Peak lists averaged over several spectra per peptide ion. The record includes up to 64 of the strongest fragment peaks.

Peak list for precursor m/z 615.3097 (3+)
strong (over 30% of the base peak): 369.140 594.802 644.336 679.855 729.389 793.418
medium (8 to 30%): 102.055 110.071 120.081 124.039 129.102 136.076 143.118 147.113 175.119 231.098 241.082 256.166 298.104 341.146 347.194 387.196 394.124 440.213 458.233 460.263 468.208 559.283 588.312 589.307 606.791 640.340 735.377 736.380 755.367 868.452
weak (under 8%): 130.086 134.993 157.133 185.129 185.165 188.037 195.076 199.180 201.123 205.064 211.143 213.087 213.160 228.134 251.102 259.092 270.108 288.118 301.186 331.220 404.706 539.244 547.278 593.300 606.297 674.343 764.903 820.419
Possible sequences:
#1 EEGAVAVATAIEAGDERR: very strong
Formula: C75H126N24O30
Bond coverage: 10 of 17
Species: Escherichia coli
Stretches of unproven order: T9-D15
Peak identities: 175.119 y1+ +R; 331.220 y2+ +R; 460.263 y3+ +E; 559.283 y10++; 594.802 y11++ +A; 644.336 y12++ +V; 679.855 y13++ +A; 729.389 y14++ +V; 764.903 y15++ +A; 793.418 y16++ +G; 259.092 b2+ +EE; 241.082 b2-H2O+; 298.104 b3-H2O+; 369.140 b4-H2O+; 468.208 b5-H2O+; 539.244 b6-H2O+; 102.055 a1+; 231.098 a2+; 288.118 a3+; 157.133 internal AI-CO; 185.129 internal AI; 228.134 internal GAV

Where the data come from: The sample comes from Escherichia coli. MS2 fragmentation method: HCD.